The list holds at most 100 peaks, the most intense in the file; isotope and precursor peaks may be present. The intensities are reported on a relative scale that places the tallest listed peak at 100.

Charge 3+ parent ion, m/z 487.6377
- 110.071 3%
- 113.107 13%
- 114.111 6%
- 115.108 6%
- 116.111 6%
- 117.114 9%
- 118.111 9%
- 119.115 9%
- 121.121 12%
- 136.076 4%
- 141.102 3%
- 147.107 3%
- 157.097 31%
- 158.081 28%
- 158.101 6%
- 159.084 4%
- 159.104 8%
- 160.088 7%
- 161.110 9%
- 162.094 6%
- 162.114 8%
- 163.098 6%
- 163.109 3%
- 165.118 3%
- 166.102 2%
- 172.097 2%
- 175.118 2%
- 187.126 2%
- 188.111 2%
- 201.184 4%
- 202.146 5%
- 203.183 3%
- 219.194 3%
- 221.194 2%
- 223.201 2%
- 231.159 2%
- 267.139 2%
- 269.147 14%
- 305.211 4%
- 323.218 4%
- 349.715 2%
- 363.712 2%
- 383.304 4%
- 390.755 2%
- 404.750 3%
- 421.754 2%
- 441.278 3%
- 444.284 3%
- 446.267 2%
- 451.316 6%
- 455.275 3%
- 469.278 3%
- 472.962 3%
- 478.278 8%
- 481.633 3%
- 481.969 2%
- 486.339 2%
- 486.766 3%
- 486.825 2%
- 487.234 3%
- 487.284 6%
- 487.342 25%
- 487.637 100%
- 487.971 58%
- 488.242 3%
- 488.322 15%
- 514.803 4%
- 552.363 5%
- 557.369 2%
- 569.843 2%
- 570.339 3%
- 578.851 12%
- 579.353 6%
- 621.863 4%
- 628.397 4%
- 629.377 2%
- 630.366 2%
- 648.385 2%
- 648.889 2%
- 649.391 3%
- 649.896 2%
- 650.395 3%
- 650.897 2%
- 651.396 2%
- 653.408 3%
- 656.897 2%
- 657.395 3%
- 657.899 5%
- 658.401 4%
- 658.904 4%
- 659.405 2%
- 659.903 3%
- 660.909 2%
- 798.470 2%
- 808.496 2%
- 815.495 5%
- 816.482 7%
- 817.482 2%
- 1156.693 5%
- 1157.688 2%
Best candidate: (itraq8)-RIAYTTK(itraq8)
ID confidence: secure
Next best: none
Formula: C52[13C]14H113N17[15N]2O17 | Precursor mass error: -4.1 ppm | Intensity explained: 43% | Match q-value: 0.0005 | Protein match: Multifunctional fusion protein (rbcS, Q9TK51) | Taxon: Phaeodactylum tricornutum | Residues whose order the peaks leave open: I2-A3
Peak labels:
451.316	y1
552.363	y2
653.408	y3
231.159	b1(2+)
323.218	b3(2+)
808.496	b4
404.750	b4(2+)
455.275	b5(2+)
557.369	b2-NH3
446.267	b5-H2O(2+)
481.633	p-H2O(3+)
487.637	p(3+)
136.076	immonium Y
305.211	tag ion
113.107	tag reporter
114.111	tag reporter
115.108	tag reporter
116.111	tag reporter
117.114	tag reporter
118.111	tag reporter
119.115	tag reporter
121.121	tag reporter
481.969	p-H2O(3+)+i
487.971	p(3+)+i

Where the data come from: Species sampled: Phaeodactylum tricornutum. Conditions of this sample: material: cells. Proteolysis: trypsin. The instrument used was LTQ Orbitrap Velos.